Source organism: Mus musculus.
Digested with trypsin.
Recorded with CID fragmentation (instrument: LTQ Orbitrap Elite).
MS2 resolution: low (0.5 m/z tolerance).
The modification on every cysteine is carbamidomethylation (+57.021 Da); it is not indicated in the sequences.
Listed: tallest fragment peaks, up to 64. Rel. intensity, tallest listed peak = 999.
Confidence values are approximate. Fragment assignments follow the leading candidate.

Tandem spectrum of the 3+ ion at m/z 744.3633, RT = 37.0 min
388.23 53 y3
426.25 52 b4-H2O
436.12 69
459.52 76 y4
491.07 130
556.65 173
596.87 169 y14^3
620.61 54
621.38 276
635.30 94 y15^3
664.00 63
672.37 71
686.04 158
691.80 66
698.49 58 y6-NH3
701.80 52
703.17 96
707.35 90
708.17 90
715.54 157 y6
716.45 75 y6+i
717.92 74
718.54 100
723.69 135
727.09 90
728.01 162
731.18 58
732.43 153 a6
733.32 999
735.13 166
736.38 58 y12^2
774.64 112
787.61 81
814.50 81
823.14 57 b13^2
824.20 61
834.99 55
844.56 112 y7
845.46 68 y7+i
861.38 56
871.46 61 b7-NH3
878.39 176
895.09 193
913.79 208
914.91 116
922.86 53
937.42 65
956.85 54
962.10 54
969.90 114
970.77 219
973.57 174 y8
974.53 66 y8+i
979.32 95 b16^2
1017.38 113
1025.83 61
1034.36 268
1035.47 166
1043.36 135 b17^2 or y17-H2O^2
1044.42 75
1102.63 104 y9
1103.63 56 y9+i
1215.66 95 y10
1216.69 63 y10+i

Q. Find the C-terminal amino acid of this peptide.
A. K = lysine.

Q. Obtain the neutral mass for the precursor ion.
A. That works out to 2230.068 Da: (m/z − 1.00728) × 3.

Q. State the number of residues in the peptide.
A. A total of 18 residues.

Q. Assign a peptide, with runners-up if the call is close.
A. QAEDRCKQLEEEQQALQK, 0.99